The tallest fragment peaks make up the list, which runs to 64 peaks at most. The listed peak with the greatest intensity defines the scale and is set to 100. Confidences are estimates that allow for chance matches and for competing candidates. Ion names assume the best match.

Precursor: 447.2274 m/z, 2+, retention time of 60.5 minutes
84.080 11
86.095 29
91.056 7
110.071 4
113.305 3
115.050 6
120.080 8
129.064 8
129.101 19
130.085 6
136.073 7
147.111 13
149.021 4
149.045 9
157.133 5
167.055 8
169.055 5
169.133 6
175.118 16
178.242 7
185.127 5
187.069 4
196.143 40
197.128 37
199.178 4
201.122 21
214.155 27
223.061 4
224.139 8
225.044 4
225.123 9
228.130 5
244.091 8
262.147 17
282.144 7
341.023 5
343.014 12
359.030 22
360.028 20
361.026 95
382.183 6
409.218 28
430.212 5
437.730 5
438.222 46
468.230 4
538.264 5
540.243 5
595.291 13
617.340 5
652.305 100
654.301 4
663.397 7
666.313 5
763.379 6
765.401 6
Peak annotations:
86.095	imm(L/I)
115.050	internal-GG
120.080	imm(F)
175.118	y1
187.069	internal-GE
214.155	a2
224.139	b2-H2O
225.123	b2-NH3
244.091	internal-GGE
262.147	y2
282.144	b3-NH3
409.218	y3
438.222	parent-H2O(2+)
538.264	y4
595.291	y5
652.305	y6
765.401	y7
Proposed sequence: QIGGEFSR
Confidence: 0.99
Modified residues: none | Molecular formula: C38H60N12O13 | Calculated monoisotopic mass: 892.4403 Da | Mass error: -0.0 ppm | Bonds covered: 7 of 7 | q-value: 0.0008 | Residues the ladder does not order: none

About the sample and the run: Yeast (Saccharomyces cerevisiae) strains expressing HA-tagged Tom40 or a Tom40-18 variant were compared with a pdr5-deletion strain carrying the empty p426-ADH vector, four replicates each. The design likely probes proteins associated with the mitochondrial outer membrane translocase Tom40. Experimental condition: organism: Saccharomyces cerevisiae. Protein cleavage by trypsin. Which fragmentation method? HCD.